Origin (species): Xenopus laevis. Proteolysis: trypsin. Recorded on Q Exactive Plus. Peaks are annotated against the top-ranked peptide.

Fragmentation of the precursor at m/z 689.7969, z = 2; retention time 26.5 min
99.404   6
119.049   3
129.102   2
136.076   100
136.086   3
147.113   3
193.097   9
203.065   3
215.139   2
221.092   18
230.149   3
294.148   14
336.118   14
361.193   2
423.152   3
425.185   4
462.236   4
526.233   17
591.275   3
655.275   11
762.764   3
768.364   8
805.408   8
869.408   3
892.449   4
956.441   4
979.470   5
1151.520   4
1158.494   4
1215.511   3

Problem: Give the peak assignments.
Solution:
| m/z | ion |
|---|---|
| 129.10 | y1-H2O |
| 136.08 | Imm-Y |
| 147.11 | y1 |
| 193.10 | a2 |
| 203.07 | int. DS |
| 215.14 | int. TL |
| 221.09 | b2 |
| 230.15 | y2-CH4SO |
| 294.15 | y2 |
| 336.12 | b3 |
| 423.15 | b4 |
| 425.19 | y3 |
| 462.24 | y4-CH4SO |
| 526.23 | y4 |
| 591.28 | y5-CH4SO |
| 655.28 | y5 |
| 768.36 | y6 |
| 805.41 | y7-CH4SO |
| 869.41 | y7 |
| 956.44 | y8 |
| 979.47 | y9-CH4SO |
| 1151.52 | y11-CH4SO |
| 1158.49 | y10 |
| 1215.51 | y11 |

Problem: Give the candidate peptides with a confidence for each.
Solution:
  YGDSSTLETMM[Oxidation]K, 90%
  YGDSSTLETM[Oxidation]MK, 10%